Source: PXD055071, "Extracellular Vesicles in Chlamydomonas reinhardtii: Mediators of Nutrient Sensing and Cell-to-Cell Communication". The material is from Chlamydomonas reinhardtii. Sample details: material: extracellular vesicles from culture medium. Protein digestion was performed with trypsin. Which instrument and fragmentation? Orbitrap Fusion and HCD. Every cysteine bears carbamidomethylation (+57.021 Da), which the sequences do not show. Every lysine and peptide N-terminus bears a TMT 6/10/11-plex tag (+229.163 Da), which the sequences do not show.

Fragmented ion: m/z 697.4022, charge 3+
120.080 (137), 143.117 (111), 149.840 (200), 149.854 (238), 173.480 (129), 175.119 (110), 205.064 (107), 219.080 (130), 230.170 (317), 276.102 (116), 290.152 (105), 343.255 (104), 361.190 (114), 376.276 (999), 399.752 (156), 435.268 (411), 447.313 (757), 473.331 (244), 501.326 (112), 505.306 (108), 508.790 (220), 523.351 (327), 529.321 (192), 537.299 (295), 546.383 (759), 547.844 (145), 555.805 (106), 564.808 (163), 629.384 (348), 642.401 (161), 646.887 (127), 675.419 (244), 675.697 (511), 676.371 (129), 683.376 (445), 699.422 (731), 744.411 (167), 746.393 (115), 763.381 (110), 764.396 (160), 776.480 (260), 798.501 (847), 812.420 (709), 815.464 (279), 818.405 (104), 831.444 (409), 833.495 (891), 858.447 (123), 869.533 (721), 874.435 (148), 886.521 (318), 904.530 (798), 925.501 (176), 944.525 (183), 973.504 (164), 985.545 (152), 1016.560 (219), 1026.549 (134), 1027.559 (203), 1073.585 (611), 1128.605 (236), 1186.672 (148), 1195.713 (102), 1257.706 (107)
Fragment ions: internal M[+15.9949]G 205.064, internal AM[+15.9949] 219.080, tag ion 230.170, internal AM[+15.9949]G 276.102, b1+ 343.255, y1+ 376.276, y2+ 447.313, a3+ 501.326, b3+ 529.321, y3+ 546.383, b4+ 642.401, y4+ 675.419, b5+ 699.422, y5+ 776.480, b6+ 798.501, y6+ 833.495, b7+ 869.533, y7-H2O+ 886.521, y7+ 904.530, b8+ 1016.560, b9+ 1073.585, b10+ 1186.672, b11+ 1257.706
Best candidate: LADIGVAM[+15.9949]GIAGTEVAK
Confidence in the match: 0.99
Mods: oxidation on M8 | Monoisotopic mass: 2089.1859 Da | Mass error: -0.5 ppm | Bonds covered: 15 of 16 | Protein: P-type Ca(2+) transporter (CHLRE_05g242350v5, A0A2K3DSH1) | Protein positions: 739-755 | Precursor neutral mass: 2089.185 Da | Residues whose order the peaks leave open: A2-D3